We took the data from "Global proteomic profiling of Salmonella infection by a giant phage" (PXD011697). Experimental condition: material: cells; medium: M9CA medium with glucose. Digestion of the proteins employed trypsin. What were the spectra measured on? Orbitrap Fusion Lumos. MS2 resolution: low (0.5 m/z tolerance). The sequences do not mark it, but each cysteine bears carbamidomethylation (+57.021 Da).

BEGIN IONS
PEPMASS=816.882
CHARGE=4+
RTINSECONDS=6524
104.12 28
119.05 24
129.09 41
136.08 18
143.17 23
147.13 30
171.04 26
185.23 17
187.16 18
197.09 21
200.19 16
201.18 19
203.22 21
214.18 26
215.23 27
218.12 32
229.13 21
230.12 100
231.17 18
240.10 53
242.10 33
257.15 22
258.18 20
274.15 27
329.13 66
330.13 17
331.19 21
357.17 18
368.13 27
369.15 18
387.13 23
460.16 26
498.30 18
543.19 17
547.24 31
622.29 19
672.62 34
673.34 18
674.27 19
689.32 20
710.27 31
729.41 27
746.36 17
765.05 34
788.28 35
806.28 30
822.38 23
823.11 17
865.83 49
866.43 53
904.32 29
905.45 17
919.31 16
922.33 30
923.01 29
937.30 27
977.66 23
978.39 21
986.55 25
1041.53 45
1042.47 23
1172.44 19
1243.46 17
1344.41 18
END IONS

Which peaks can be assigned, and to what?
{"M immonium": 104.12, "y1-H2O": 129.09, "y1": 147.13, "y2": 218.12, "b2": 230.12, "y5++": 274.15, "b3": 329.13, "y3": 331.19, "b4 or y4": 460.16, "b5-H2O": 543.19, "y5": 547.24, "y11++": 622.29, "b6-H2O": 674.27, "y13++": 729.41, "y14++": 765.05, "b8-H2O": 788.28, "b8": 806.28, "y15++": 822.38, "y16++": 865.83, "y8 or b17++": 904.32, "b9-H2O": 919.31, "y17++": 922.33, "b9": 937.30, "y18++": 986.55, "y9": 1041.53, "y9 isotope": 1042.47, "y10": 1172.44, "y11": 1243.46}

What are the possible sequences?
TQVMTMGGMVEQQLSDAITAMHNQDSELAK (confidence 99%)

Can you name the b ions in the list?
b2, b3, b8 and b9.

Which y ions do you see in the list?
y1, y2, y3, y5, y9, y10, y11, y13, y14, y15, y16, y17 and y18.

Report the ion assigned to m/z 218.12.
The identity of the m/z 218.12 peak is y2: the last 2 residues (AK), charge 1+.